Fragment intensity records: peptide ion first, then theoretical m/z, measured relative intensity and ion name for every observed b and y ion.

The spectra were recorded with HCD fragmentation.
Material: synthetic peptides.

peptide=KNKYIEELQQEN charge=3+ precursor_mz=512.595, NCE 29
133.061=100% y1+
262.103=4% y2+
371.240=3% b3+
390.162=2% y3+
453.240=4% b7++
509.782=17% b8++
534.303=2% b4+
573.811=21% b9++
637.841=13% b10++
647.388=6% b5+
702.362=31% b11++
776.430=4% b6+
905.473=7% b7+
1018.557=6% b8+
1146.615=6% b9+

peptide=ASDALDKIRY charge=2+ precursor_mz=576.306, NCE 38
159.076=28% b2+
182.081=6% y1+
274.103=72% b3+
338.182=17% y2+
345.140=19% b4+
347.698=5% y5++
404.240=13% y6++
439.758=20% y7++
451.266=22% y3+
458.225=2% b5+
485.769=3% b9++
497.272=13% y8++
540.788=19% y9++
573.251=1% b6+
579.361=72% y4+
694.388=100% y5+
807.472=57% y6+
814.430=1% b8+
878.509=37% y7+
993.536=30% y8+
1080.568=9% y9+

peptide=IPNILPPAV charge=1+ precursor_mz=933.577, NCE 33
189.123=1% y2+
211.144=4% b2+
286.176=16% y3+
325.187=45% b3+
383.229=100% y4+
438.271=43% b4+
496.313=2% y5+
551.355=8% b5+
648.408=1% b6+
816.498=1% b8+

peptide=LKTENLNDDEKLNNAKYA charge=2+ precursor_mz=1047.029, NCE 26
242.186=8% b2+
253.118=2% y2+
343.234=4% b3+
381.213=17% y3+
452.250=7% y4+
472.277=4% b4+
566.293=4% y5+
586.320=4% b5+
680.336=6% y6+
699.404=9% b6+
793.420=8% y7+
813.446=5% b7+
821.408=4% b14++
856.926=10% b15++
875.916=5% y15++
920.974=100% b16++
926.440=28% y16++
928.473=13% b8+
990.487=8% y17++
1002.505=72% b17++
1043.500=17% b9+
1050.558=13% y9+
1165.585=10% y10+
1172.543=7% b10+
1280.612=4% y11+
1300.638=5% b11+
1394.655=8% y12+
1413.722=4% b12+
1507.739=4% y13+
1527.765=3% b13+
1621.782=3% y14+
1641.808=3% b14+

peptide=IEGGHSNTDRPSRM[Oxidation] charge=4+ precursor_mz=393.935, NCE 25
243.134=7% b2+
331.674=5% y5++
406.188=23% y10+++
425.195=8% y11+++
439.711=5% y7++
444.202=100% y12+++
487.216=73% y13+++
496.733=10% y8++
506.239=6% y4+
540.249=32% y9++
637.289=4% y11++
665.799=4% y12++

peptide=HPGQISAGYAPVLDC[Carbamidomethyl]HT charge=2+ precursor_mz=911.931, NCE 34
235.119=100% b2+
257.124=32% y2+
417.155=23% y3+
540.267=9% b11++
645.266=16% y5+
841.387=30% y7+
911.437=51% b9+
982.474=21% b10+
1203.546=13% y11+

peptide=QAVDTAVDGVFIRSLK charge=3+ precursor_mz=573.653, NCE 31
147.113=19% y1+
200.103=20% b2+
260.197=2% y2+
299.171=10% b3+
308.711=1% y5++
347.229=6% y3+
382.245=19% y6++
431.779=6% y7++
460.290=37% y8++
503.330=15% y4+
517.803=36% y9++
567.338=45% y10++
586.283=5% b6+
602.856=54% y11++
616.414=24% y5+
653.380=61% y12++
710.893=100% y13++
730.381=1% b14++
760.428=46% y14++
763.482=77% y6+
786.923=4% b15++
795.946=12% y15++
862.551=10% y7+
919.572=38% y8+
1034.599=53% y9+
1133.668=13% y10+
1204.705=2% y11+

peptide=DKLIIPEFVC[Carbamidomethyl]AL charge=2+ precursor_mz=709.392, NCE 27
132.102=8% y1+
203.139=20% y2+
244.129=5% b2+
357.213=11% b3+
363.170=28% y3+
405.242=1% b7++
462.238=5% y4+
470.297=45% b4+
478.776=3% b8++
528.310=3% b9++
583.381=97% b5+
608.326=4% b10++
609.307=3% y5+
643.844=3% b11++
680.434=2% b6+
738.349=1% y6+
809.477=6% b7+
835.402=100% y7+
948.486=15% y8+
956.545=10% b8+
1055.614=17% b9+
1061.570=1% y9+
1215.644=10% b10+
1286.681=3% b11+

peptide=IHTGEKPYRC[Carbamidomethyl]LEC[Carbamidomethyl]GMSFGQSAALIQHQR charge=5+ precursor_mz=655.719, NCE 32
147.417=5% y3+++
175.119=47% y1+
251.150=84% b2+
303.178=32% y2+
352.198=16% b3+
397.735=13% y6++
433.254=23% y7++
440.236=57% y3+
468.772=14% y8++
495.582=5% b12+++
512.288=46% y9++
538.262=17% b5+
567.933=15% b14+++
568.295=100% y4+
576.318=16% y10++
604.828=79% y11++
640.624=7% b16+++
640.633=7% y17+++
666.357=9% b6+
678.363=36% y12++
681.379=76% y5+
721.879=48% y13++
742.869=20% b12++
787.399=8% y14++
794.463=45% y6+
815.910=9% y15++
822.885=12% b13++
851.395=58% b14++
865.500=44% y7+
916.916=15% b15++
936.537=20% y8+
960.432=24% b16++
960.446=24% y17++
1023.569=24% y9+
1208.649=20% y11+